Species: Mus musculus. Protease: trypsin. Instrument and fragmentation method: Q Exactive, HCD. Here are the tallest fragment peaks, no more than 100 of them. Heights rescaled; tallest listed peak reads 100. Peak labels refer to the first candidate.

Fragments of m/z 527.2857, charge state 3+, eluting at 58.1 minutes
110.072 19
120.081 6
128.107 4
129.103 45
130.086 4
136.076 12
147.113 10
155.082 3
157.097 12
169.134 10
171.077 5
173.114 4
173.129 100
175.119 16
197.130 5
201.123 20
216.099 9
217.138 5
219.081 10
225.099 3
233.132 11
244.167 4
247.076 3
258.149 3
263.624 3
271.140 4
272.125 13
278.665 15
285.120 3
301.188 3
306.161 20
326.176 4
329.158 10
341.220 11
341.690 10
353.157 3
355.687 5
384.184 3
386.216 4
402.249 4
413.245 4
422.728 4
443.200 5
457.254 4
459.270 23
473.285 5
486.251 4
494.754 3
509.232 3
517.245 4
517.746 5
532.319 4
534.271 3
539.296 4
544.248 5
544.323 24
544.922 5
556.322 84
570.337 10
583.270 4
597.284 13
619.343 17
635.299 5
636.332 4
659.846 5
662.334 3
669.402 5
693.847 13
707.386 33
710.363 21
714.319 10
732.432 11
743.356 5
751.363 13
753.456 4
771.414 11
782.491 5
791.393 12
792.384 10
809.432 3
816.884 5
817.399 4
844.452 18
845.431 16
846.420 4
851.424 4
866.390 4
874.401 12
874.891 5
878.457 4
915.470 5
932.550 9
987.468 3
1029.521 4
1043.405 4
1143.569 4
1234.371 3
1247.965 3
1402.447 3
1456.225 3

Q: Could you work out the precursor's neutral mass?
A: The neutral mass is 1578.835 Da, from (m/z − 1.00728) × 3.

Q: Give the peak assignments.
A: y1 175.119; y3 402.249; y4 459.270; y5 556.322; y5 2+ 278.665; y7 771.414; b5 597.284; b6 710.363; b6 2+ 355.687; b7 809.432; y5-NH3 539.296; y12-NH3 2+ 659.846; b8-H2O 878.457; a2 217.138; QLV internal 341.220; SHQ internal 353.157; imm(H) 110.072

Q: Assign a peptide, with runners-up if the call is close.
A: MLSHQLVSQPGLNR
Probability: 0.99
Other candidates: none found
Probably co-isolated: SLGVDMDDKNNAHYAVQAR (4+, m/z 526.75): b2 201.123; y4 473.285; y5 544.323; y6 707.386; y7 844.452; y9 1029.521; y10 1143.569